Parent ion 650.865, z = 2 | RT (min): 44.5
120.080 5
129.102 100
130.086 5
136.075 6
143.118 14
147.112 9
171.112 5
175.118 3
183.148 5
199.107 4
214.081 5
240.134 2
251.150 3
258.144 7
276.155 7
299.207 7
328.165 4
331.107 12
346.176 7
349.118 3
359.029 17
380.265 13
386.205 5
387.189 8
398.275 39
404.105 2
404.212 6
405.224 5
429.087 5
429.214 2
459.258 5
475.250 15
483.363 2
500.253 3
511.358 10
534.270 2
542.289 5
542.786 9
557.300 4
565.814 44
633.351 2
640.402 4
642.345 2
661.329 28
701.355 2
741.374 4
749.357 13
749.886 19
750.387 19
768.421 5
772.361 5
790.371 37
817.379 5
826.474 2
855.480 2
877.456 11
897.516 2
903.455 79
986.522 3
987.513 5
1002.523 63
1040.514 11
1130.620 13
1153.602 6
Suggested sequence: [Acetyl]-KKVLEWAQEK
Reliability: 99%
PTMs: acetylation on the N-terminus
Molecular formula: C60H97N15O17
Cleavages seen: 9 of 9
Observed mass: 1299.715 Da
Stretches of unproven order: none
Peak labels: 129.102: y1-18, 903.455: y7, 1002.523: y8, 565.814: y9(2+), 398.275: b3, 790.371: y6, 661.329: y5, 475.250: y4, 143.118: a1, 380.265: b3-18, 1130.620: y9, 511.358: b4, 147.112: y1, 387.189: y3-17, 276.155: y2, 258.144: y2-18, 299.207: b2, 404.212: y3, 130.086: y1-17, 386.205: y3-18, 171.112: b1, 772.361: y6-18, 557.300: y9-17(2+), 640.402: b5, 897.516: b7, 826.474: b6, 429.214: int. LEW, 642.345: p-17(2+), 483.363: a4

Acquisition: The sample was taken from Homo sapiens. The data were collected using HCD fragmentation.